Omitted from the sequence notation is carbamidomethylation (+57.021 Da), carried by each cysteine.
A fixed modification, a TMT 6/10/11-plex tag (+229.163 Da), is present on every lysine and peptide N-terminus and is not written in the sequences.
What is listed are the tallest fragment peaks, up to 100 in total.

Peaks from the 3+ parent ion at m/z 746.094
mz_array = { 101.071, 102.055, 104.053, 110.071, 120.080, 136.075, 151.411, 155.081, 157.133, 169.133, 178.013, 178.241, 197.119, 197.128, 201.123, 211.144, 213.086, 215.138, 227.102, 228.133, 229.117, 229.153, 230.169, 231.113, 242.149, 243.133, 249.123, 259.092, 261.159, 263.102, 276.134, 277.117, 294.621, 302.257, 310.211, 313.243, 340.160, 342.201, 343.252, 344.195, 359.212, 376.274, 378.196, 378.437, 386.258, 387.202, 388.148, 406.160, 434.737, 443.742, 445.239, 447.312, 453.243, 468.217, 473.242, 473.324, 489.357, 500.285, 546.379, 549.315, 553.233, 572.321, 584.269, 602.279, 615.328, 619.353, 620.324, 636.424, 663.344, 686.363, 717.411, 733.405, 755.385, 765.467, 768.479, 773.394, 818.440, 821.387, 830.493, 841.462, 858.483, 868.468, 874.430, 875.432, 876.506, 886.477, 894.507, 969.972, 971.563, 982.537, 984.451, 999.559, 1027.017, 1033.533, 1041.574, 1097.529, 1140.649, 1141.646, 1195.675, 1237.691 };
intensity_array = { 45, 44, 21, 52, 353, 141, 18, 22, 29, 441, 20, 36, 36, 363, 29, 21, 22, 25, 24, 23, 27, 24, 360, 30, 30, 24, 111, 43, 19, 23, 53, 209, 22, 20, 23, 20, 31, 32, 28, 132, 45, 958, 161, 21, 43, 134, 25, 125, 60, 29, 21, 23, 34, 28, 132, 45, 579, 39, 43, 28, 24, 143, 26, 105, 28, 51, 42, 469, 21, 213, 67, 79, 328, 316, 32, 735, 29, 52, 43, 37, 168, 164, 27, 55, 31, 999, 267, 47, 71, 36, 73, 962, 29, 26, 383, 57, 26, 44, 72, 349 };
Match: ENVNSLLPVFEEFLK
Posterior probability: 0.99
PTMs: only the fixed ones
Molecular formula: C99[13C]8H168N20[15N]2O29
Calculated monoisotopic mass: 2235.2557 Da
Explained intensity: 79%
Cleavages seen: 13 of 14
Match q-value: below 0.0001
From protein: TOG domain-containing protein (GCN1, A0ABI7ZU50)
Protein positions: 1334-1348
Protein's organism: Felis catus
Neutral mass: 2235.260 Da
Order not fixed by the main ion series: N2-V3
Interpreted peaks: 376.27 -> y1 | 489.36 -> y2 | 636.42 -> y3 | 765.47 -> y4 | 894.51 -> y5 | 1041.57 -> y6 | 1140.65 -> y7 | 1237.69 -> y8 | 619.35 -> y8^2+ | 359.21 -> b1 | 572.32 -> b3 | 686.36 -> b4 | 773.39 -> b5 | 886.48 -> b6 | 999.56 -> b7 | 1195.68 -> b9 | 876.51 -> y5-H2O | 755.39 -> b5-H2O | 868.47 -> b6-H2O | 982.54 -> b7-NH3 | 858.48 -> a6 | 971.56 -> a7 | 169.13 -> int PV-CO | 197.13 -> int PV | 201.12 -> int SL | 211.14 -> int LP | 249.12 -> int FE-CO | 259.09 -> int EE | 261.16 -> int FL | 277.12 -> int FE | 310.21 -> int LPV | 344.20 -> int PVF | 388.15 -> int FEE-H2O | 406.16 -> int FEE | 602.28 -> int PVFEE | 102.06 -> E immonium | 120.08 -> F immonium | 230.17 -> whole tag

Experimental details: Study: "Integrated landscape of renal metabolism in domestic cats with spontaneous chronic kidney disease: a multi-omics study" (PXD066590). Source species: Felis catus. The study profiles metabolic reprogramming in the kidneys of domestic cats with spontaneous chronic kidney disease, comparing healthy controls, early-stage (IRIS 1/2) and late-stage (IRIS 3/4) CKD. Renal cortex and medulla proteomes were measured with TMT 6-plex multiplexing, with pooled reference channels in every set, alongside serum metabolomics and tissue RNA-seq. The sample: material: kidney cortex. Cleavage enzyme: trypsin. Mass spectrometer: Orbitrap Fusion Lumos.